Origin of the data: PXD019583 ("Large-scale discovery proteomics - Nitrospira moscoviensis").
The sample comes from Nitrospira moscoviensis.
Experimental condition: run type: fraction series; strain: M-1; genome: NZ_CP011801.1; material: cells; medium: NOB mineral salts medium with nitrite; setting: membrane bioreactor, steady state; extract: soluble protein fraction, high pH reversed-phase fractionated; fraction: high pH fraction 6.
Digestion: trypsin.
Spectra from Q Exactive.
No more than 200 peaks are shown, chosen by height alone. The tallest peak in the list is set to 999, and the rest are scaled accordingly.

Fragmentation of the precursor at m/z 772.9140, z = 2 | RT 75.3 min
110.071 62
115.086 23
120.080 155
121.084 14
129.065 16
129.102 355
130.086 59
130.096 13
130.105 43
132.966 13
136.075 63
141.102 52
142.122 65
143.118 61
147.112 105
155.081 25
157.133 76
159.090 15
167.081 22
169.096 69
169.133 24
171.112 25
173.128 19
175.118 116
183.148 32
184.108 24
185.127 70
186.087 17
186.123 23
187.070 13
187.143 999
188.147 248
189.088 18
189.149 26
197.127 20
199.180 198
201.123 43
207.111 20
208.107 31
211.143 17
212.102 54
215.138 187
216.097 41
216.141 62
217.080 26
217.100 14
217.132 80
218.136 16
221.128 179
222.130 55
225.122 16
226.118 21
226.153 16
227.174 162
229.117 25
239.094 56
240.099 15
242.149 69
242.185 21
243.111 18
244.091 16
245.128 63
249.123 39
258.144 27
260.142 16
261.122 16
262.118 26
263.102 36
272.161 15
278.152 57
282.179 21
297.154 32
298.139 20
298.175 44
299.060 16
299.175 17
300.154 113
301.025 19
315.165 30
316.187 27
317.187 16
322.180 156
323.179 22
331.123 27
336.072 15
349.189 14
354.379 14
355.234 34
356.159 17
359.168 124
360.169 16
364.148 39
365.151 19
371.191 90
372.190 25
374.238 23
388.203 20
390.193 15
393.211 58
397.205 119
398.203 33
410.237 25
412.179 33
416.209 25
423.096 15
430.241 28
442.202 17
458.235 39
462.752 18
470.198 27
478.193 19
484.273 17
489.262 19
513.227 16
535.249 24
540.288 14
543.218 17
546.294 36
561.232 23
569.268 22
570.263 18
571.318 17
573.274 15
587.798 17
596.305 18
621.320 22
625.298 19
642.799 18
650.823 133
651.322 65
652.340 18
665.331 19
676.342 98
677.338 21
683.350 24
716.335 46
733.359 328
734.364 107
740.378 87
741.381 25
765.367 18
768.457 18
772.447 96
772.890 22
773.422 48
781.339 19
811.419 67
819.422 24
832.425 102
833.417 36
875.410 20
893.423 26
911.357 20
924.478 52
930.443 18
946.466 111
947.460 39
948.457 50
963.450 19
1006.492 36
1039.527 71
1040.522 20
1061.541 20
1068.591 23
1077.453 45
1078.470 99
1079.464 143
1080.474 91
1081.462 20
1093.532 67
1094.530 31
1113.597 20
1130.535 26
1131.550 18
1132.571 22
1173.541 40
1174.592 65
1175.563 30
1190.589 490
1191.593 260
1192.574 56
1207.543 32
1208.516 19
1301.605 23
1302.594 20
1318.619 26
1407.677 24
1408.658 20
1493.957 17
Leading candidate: ILQPFNVGPAGEFR
Est. probability: 99%
Modified residues: none; Formula: C72H109N19O19; Calculated mass: 1543.8147 Da; Intensity explained: 27%; Cleavages seen: 8 of 13; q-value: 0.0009; Measured neutral mass: 1543.813 Da
Labelled peaks:
imm. F	120.080
imm. F M+1	121.084
y1	175.118
a2	199.180
int. GPA	226.118
b2	227.174
b3	355.234
int. PFN	359.168
int. PFN M+1	360.169
int. PFNV	458.235
y12-H2O++	650.823
y12-H2O++ M+1	651.322
y6	676.342
y7-NH3	716.335
y7	733.359
y7 M+1	734.364
y8	832.425
y9	946.466
y10	1093.532
y10 M+1	1094.530
y11	1190.589
y11 M+1	1191.593
y12-NH3	1301.605